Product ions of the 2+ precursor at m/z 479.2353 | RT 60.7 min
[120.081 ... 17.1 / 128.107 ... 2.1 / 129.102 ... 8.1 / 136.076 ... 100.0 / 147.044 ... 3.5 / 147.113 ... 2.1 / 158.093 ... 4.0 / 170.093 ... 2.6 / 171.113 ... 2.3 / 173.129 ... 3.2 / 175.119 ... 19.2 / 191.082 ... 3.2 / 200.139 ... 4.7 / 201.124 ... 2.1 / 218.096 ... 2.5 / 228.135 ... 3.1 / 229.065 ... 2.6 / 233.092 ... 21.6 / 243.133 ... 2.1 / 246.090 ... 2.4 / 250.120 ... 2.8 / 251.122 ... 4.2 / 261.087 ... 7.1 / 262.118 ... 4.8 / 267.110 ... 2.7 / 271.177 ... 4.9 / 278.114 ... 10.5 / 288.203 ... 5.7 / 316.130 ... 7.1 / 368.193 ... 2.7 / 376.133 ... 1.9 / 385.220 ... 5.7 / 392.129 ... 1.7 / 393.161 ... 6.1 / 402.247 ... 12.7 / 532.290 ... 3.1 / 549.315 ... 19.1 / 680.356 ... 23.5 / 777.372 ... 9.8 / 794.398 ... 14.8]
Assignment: YNMFNLR - very high
Molecular formula: C43H64N12O11S
Calculated mass: 956.4538 Da
Explained intensity: 79%
Protein match: Tryptophanase (tnaA, Q73R41)
Protein positions: 34-40
Taxon: Treponema denticola
Assignments:
120.081: imm F
136.076: imm Y
158.093: y1-NH3
175.119: y1
200.139: int. NL-CO
218.096: int. NM-CO
228.135: int. NL
246.090: int. NM
250.120: a2
261.087: b2-NH3
262.118: int. FN
271.177: y2-NH3
278.114: b2
288.203: y2
385.220: y3-NH3
392.129: b3-NH3
393.161: int. NMF
402.247: y3
532.290: y4-NH3
549.315: y4
680.356: y5
777.372: y6-NH3
794.398: y6

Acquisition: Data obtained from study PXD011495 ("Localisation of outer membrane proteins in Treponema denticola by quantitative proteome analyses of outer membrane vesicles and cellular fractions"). Material from Treponema denticola ATCC 35405 was analysed. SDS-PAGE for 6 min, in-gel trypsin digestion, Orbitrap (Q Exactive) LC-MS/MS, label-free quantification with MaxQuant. Proteolysis was carried out with trypsin. Acquisition: HCD on Q Exactive.